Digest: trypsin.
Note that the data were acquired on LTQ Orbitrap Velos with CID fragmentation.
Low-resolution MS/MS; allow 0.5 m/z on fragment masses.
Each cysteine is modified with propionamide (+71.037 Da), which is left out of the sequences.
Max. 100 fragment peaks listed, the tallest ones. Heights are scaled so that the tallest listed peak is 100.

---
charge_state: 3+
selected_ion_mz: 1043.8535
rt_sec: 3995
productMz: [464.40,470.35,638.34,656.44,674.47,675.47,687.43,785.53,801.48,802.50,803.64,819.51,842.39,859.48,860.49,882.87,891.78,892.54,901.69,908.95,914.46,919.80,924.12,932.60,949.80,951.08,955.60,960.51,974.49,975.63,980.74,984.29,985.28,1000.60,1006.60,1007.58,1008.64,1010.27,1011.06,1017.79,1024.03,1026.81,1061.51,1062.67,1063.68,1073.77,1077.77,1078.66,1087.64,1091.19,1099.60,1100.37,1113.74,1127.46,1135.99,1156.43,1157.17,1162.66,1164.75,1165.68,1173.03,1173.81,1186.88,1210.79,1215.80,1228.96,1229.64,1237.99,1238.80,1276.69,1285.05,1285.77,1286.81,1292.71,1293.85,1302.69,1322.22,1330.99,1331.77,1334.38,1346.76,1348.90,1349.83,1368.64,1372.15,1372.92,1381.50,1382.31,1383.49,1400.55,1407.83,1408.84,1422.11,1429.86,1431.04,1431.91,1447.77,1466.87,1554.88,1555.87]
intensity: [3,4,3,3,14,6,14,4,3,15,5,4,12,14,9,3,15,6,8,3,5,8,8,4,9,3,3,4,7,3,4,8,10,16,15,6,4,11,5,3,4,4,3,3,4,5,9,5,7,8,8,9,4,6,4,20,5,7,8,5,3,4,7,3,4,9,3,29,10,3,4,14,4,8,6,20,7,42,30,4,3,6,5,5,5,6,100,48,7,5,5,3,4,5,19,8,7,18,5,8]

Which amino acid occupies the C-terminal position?
Lysine (K)

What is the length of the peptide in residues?
29 residues long.

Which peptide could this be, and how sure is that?
TPAVTGEYLETADVKFDQSAFGQPIVSMK
Estimated confidence: very strong

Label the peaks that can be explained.
464.40 y4; 470.35 b5; 638.34 b7-H2O; 674.47 y6; 675.47 y6 isotope; 801.48 b8-H2O; 802.50 y7; 803.64 y7 isotope; 819.51 b8; 842.39 y15^2 or y8-NH3; 859.48 y8; 860.49 y8 isotope; 891.78 y16^2; 919.80 b17^2; 932.60 b9; 1006.60 y9; 1007.58 y9 isotope; 1010.27 y28^3; 1061.51 b10; 1062.67 b20^2; 1077.77 y10; 1078.66 y10 isotope; 1099.60 y20^2; 1156.43 y21^2; 1162.66 b11; 1228.96 b23^2 or y22-H2O^2; 1237.99 y22^2; 1292.71 y12; 1293.85 y12 isotope; 1330.99 y24^2; 1381.50 y25^2; 1407.83 y13; 1408.84 y13 isotope; 1431.04 y26^2; 1447.77 b14; 1554.88 y14

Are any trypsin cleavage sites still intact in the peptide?
1: after K15.

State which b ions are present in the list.
b5, b8, b9, b10, b11, b14, b17 and b20.

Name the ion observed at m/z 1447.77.
The ion at m/z 1447.77 is b14, corresponding to the first 14 residues (TPAVTGEYLETADV), charge 1+.

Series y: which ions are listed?
y4, y6, y7, y8, y9, y10, y12, y13, y14, y16, y20, y21, y22, y24, y25, y26 and y28.